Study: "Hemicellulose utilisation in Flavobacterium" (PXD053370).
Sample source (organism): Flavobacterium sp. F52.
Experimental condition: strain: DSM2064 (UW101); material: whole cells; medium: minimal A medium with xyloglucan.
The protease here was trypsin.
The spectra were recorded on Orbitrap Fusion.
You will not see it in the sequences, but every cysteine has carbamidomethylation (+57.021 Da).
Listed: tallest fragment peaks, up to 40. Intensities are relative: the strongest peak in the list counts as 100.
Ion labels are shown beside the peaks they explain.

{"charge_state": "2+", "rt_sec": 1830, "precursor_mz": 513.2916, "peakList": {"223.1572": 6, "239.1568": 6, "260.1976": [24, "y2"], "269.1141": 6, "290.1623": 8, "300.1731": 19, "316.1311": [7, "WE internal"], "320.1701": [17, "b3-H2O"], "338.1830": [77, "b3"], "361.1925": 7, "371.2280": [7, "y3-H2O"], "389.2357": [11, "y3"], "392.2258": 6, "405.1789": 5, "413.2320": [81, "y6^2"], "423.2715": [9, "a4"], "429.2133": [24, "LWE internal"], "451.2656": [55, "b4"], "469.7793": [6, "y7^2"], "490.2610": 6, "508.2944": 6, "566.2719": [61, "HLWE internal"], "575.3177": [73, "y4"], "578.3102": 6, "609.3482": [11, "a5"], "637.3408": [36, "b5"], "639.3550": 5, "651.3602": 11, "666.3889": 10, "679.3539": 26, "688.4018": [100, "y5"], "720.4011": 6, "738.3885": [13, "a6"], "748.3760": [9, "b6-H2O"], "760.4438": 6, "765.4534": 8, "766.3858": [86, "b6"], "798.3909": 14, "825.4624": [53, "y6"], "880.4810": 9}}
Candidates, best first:
  SLHLWEIK (prob. 0.99)
Modified residues: none
Formula: C49H76N12O12
Error: -1.9 ppm
Intensity explained: 81%
Backbone bonds with an ion: 6 of 7
Order not shown by the fragments: I7-K8